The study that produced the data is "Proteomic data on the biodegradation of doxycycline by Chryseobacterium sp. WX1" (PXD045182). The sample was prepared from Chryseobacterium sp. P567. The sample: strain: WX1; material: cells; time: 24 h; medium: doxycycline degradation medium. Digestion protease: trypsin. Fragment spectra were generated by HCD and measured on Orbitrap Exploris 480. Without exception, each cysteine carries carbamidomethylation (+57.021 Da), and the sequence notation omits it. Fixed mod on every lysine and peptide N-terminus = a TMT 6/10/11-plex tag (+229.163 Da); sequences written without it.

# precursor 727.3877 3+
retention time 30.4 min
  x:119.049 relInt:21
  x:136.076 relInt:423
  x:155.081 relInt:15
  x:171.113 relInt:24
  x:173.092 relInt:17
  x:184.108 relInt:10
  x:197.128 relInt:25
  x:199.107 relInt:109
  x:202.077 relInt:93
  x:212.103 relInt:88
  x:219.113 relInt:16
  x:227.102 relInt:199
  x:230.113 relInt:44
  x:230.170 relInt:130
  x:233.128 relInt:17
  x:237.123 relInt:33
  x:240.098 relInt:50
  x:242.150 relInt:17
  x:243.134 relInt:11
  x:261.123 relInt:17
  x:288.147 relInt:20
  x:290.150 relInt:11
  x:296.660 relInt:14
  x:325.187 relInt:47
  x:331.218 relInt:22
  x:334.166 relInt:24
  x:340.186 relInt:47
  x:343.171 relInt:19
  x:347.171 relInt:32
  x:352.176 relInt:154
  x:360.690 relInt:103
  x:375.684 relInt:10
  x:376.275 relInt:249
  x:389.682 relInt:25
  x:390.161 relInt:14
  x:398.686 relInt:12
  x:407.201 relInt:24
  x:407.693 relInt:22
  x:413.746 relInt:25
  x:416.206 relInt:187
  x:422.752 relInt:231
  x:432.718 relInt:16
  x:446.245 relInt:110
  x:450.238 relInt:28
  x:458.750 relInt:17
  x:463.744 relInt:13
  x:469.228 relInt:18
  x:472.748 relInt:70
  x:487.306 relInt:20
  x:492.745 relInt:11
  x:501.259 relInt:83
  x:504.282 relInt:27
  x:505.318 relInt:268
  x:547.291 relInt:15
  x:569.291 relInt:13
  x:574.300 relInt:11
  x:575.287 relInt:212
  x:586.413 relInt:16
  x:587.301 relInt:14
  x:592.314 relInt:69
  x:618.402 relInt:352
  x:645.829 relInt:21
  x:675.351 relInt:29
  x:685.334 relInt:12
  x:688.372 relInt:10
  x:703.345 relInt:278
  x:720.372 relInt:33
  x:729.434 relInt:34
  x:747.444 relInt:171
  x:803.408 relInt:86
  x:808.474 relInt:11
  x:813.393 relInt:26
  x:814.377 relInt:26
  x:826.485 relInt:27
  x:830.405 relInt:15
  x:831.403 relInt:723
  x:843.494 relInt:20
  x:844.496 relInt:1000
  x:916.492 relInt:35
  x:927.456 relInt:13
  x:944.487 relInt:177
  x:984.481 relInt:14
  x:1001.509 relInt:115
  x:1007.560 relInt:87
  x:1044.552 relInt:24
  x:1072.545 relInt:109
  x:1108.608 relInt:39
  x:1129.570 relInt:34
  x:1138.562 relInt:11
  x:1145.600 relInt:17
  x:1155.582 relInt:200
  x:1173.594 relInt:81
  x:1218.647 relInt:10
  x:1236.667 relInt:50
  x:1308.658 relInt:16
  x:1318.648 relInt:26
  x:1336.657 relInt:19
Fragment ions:
* 376.275 = y1
* 505.318 = y2
* 618.402 = y3
* 747.444 = y4
* 844.496 = y5
* 422.752 = y5++
* 1007.560 = y6
* 504.282 = y6++
* 1108.608 = y7
* 1236.667 = y9
* 331.218 = b1
* 446.245 = b2
* 575.287 = b3
* 703.345 = b4
* 831.403 = b5
* 944.487 = b6
* 1001.509 = b7
* 1072.545 = b8
* 1173.594 = b9
* 1336.657 = b10
* 487.306 = y2-H2O
* 729.434 = y4-H2O
* 826.485 = y5-H2O
* 413.746 = y5-H2O++
* 1218.647 = y9-H2O
* 685.334 = b4-H2O
* 813.393 = b5-H2O
* 814.377 = b5-NH3
* 927.456 = b6-NH3
* 984.481 = b7-NH3
* 1155.582 = b9-H2O
* 1318.648 = b10-H2O
* 547.291 = a3
* 675.351 = a4
* 803.408 = a5
* 916.492 = a6
* 1044.552 = a8
* 1145.600 = a9
* 1308.658 = a10
* 155.081 = internal AT-H2O
* 171.113 = internal IG
* 173.092 = internal AT
* 199.107 = internal PE-CO
* 212.103 = internal GAT-H2O
* 227.102 = internal PE
* 230.113 = internal GAT
* 233.128 = internal YP-CO
* 242.150 = internal QI
* 243.134 = internal EL
* 261.123 = internal YP
* 340.186 = internal PEL
* 469.228 = internal PELE
* 136.076 = imm(Y)
* 230.170 = tag ion
Putative IDs:
#1 TDEQQIGATYPELEK - 99%
Modifications: only the fixed ones
Molecular formula: C90[13C]8H156N20[15N]2O33
Precursor error: -0.1 ppm
Intensity explained: 81%
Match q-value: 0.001
Neutral mass: 2179.141 Da
Order not fixed by the main ion series: none